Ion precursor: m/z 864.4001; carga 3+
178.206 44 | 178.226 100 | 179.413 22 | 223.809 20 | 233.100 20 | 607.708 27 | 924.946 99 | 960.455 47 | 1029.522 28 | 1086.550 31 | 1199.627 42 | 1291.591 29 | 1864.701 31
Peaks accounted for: {"924.946": "y(14) 2+", "960.455": "y(15) 2+", "1029.522": "y(8)"}
Interpretation: ETMYFAPSMK[+114.0429]DFTQYIFTEK (prob. 30%) / ETMYFAPSMKDFTQYIFTEK[+114.0429] (prob. 30%) / another sequence or form (prob. 40%)
The site of the modification is ambiguous.

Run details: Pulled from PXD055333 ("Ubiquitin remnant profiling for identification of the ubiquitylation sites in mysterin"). The biological source of the sample is Homo sapiens. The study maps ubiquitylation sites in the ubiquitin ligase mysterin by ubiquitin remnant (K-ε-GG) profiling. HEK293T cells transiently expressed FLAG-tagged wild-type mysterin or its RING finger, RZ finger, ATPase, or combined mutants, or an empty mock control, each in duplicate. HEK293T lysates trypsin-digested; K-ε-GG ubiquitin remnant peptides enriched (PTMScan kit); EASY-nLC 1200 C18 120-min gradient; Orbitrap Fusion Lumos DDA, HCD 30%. Sample details: strain: HEK293T; material: cells; extract: K-ε-GG ubiquitin remnant peptide enrichment. Proteolysis was carried out with trypsin. Fragmentation: HCD; instrument: Orbitrap Fusion Lumos.